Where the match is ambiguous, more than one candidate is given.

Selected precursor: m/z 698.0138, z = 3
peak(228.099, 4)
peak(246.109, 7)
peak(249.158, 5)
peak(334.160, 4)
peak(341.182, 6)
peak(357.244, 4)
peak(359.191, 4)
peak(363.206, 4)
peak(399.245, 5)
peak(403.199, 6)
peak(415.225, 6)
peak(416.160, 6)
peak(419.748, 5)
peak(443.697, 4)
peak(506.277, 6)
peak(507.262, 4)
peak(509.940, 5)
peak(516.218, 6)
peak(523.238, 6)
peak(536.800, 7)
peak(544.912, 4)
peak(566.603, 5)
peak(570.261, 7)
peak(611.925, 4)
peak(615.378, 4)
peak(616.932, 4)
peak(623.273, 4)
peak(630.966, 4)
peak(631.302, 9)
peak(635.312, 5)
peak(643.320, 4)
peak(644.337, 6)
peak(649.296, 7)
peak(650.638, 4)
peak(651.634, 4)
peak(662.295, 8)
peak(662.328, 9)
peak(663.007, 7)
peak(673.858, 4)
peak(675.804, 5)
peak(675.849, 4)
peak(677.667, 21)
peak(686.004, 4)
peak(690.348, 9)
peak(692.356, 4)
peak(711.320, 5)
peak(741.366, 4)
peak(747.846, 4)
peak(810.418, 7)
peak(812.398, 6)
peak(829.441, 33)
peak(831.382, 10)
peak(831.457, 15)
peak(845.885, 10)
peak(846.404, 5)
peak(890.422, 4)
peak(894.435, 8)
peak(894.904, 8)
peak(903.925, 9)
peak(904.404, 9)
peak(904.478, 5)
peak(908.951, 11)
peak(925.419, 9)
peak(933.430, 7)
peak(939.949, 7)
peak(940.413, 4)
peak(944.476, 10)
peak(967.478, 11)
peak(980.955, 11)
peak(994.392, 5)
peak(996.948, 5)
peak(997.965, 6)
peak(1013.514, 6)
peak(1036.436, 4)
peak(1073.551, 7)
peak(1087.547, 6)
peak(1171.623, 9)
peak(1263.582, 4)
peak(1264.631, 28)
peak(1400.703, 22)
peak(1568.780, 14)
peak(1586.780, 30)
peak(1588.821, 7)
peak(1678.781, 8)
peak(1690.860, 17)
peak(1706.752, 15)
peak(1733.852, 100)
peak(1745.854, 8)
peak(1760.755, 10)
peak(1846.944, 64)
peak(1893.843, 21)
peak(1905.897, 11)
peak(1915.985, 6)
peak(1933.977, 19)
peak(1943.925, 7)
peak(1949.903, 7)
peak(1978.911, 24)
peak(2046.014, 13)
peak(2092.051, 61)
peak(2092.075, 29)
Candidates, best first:
1) [Carbamidomethyl]-TSIFWNDVKDPVSIEER (80%)
Neutral mass: 2091.020 Da
Fragment matches:
829.44 → y7
415.23 → y7++
944.48 → y8 +D
1171.62 → y10 +VK
1400.70 → y12 +ND
1586.78 → y13 +W
1733.85 → y14 +F
1846.94 → y15 +I
1933.98 → y16 +S
967.48 → y16++
246.11 → b2 +[Carbamidomethyl]-TS
359.19 → b3 +I
1263.58 → b10
635.31 → y11-NH3++
1568.78 → y13-H2O
1915.99 → y16-H2O
228.10 → b2-H2O
341.18 → b3-H2O
416.16 → WND internal

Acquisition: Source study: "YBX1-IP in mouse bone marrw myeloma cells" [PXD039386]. Sample organism: Mus musculus. Experimental condition: material: bone marrow myeloma cells; treatment: immunoprecipitation with anti-YBX1 antibody; extract: YBX1 immunoprecipitate, in-gel trypsin digest. enzyme=trypsin. The peptide ions were fragmented by CID; the mass spectrometer was Q Exactive HF.